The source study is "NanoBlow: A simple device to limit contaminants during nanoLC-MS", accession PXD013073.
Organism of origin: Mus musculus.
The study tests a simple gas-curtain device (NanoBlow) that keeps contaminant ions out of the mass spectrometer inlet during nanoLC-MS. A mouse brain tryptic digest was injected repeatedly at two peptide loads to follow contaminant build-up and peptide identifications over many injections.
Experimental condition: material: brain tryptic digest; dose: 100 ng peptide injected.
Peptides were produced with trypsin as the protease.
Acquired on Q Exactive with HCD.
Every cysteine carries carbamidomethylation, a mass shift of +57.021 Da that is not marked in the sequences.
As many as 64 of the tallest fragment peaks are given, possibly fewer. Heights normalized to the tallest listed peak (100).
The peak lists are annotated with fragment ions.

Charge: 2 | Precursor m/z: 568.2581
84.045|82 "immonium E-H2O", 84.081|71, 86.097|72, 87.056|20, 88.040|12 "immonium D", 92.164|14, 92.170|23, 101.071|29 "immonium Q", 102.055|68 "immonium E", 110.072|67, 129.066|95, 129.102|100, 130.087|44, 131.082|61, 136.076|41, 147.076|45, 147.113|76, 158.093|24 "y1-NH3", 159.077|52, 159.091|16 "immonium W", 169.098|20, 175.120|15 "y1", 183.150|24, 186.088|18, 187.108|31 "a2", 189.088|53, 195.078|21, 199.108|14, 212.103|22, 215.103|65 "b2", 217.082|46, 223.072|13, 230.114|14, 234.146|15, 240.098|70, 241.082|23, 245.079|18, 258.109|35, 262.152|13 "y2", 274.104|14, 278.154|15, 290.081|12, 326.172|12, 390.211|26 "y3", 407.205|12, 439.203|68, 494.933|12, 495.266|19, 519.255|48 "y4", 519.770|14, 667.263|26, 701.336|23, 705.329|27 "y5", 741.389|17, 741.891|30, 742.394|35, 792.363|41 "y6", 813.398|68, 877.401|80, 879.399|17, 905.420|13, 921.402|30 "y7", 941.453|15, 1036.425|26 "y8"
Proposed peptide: VDESWEQSR - 99%
Modified residues: none; Chemical formula: C47H70N14O19; Species: Mus musculus; Measured neutral mass: 1134.502 Da